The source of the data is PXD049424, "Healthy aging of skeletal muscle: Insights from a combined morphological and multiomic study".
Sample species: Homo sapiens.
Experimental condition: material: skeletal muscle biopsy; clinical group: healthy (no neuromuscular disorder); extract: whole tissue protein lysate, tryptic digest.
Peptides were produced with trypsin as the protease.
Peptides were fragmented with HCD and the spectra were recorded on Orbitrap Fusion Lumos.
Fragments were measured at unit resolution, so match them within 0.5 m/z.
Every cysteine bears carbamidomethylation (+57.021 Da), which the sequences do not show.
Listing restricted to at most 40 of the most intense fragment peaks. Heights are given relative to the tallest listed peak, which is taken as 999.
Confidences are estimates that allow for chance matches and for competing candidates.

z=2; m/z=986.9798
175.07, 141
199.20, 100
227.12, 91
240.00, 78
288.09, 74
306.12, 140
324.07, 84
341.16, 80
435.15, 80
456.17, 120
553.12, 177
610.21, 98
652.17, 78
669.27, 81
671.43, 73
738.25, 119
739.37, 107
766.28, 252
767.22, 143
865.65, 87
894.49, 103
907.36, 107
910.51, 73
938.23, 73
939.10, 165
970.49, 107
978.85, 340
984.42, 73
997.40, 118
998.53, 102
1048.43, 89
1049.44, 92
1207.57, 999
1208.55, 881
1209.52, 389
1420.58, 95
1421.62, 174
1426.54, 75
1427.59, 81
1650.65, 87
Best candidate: PPENDGGVPISNYVVEMR
How sure: very strong, 99%
Modified residues: none | Elemental formula: C85H133N23O29S | Calculated monoisotopic mass: 1971.9360 Da | Mass error: +4.6 ppm | Explained intensity: 65% | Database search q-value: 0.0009 | From protein: Titin (TTN, Q8WZ42) | Position in protein: 22109-22126 | Taxon: Homo sapiens | Precursor neutral mass: 1971.945 Da | Peptide ends: one end was not made by the enzyme | Residues the ladder does not order: P2-E3, N4-D5, G7-V8, P9-I10, N12-V15, E16-M17
Fragment annotation:
175.07  y(1)
288.09  y(2)-H2O
306.12  y(2) or b(3)-H2O
324.07  b(3)
435.15  y(3)
553.12  b(5)
610.21  b(6)
738.25  a(8)
766.28  b(8)
767.22  b(8) iso1
910.51  y(7)
938.23  y(17)++
978.85  parent-NH3++
997.40  y(8)
1207.57  y(10)
1208.55  y(10) iso1
1420.58  y(13)
1421.62  b(14)-H2O
1650.65  b(16)-NH3